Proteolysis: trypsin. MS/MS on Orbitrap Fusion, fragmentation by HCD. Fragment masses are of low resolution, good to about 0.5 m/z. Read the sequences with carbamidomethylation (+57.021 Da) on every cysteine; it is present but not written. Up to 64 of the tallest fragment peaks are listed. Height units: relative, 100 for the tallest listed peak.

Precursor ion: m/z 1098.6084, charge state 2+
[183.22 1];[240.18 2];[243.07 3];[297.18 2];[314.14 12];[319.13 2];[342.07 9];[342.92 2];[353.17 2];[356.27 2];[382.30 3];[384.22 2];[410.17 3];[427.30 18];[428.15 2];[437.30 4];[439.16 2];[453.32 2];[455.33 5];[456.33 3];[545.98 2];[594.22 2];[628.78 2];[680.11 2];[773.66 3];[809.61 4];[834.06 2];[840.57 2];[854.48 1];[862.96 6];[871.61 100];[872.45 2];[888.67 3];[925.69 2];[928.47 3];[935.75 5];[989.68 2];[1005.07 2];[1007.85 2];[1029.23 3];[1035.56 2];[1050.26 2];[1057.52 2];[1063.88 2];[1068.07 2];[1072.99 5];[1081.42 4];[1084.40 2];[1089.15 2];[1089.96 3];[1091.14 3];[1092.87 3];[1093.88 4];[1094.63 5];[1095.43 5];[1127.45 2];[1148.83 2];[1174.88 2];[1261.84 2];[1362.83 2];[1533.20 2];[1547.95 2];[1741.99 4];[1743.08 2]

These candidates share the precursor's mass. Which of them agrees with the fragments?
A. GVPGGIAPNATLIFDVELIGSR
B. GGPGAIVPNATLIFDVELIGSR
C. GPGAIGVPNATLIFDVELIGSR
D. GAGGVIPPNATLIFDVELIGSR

It is D, GAGGVIPPNATLIFDVELIGSR. Match counts for b and y ions: 10 for A, 12 for B, 12 for C and 16 for D.

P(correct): 0.99
What each peak is: b4+ 243.07 | a5+ 314.14 | b5+ 342.07 | a6+ 427.30 | b6-H2O+ 437.30 | b6+ 455.33 | y7+ 773.66 | y16++ 871.61 | y8+ 888.67 | b11+ 935.75 | y9+ 1035.56 | y11+ 1261.84 | y12+ 1362.83 | y14+ 1547.95 | y16+ 1741.99 | y16+ isotope 1743.08